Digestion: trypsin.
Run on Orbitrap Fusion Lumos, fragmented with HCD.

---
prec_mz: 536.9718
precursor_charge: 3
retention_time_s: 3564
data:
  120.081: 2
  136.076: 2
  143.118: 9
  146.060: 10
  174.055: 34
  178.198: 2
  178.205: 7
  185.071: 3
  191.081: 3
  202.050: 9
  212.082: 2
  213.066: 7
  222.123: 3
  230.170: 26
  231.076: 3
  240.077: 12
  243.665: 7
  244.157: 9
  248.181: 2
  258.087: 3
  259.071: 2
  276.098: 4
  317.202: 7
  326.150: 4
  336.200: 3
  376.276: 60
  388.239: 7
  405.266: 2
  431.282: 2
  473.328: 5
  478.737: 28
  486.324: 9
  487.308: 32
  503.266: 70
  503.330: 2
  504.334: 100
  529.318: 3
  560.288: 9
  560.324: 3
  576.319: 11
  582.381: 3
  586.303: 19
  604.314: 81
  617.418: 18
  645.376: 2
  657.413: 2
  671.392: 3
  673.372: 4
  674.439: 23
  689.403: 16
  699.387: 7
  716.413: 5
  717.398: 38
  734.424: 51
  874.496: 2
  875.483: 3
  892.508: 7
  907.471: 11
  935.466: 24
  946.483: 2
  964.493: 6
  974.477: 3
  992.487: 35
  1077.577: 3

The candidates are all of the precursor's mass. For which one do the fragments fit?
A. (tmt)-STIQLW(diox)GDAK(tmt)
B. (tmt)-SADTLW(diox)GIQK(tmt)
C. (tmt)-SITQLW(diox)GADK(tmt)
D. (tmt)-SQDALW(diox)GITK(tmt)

The answer is B, (tmt)-SADTLW(diox)GIQK(tmt). Per candidate, the matched b and y ions number 2 for A, 12 for B, 2 for C and 3 for D.

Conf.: 0.90
Interpreted peaks: {"504.334": "y2+", "604.314": "b4+", "503.266": "b3+", "376.276": "y1+", "717.398": "b5+", "992.487": "b7+", "487.308": "y2-NH3+", "230.170": "whole tag", "935.466": "b6+", "674.439": "y4+", "586.303": "b4-H2O+", "617.418": "y3+", "689.403": "a5+", "907.471": "a6+", "576.319": "a4+", "244.157": "y2-NH3++", "486.324": "y2-H2O+", "388.239": "b2+", "699.387": "b5-H2O+", "892.508": "y5+", "317.202": "b1+", "964.493": "a7+", "276.098": "internal W(diox)G", "875.483": "y5-NH3+", "974.477": "b7-H2O+", "657.413": "y4-NH3+"}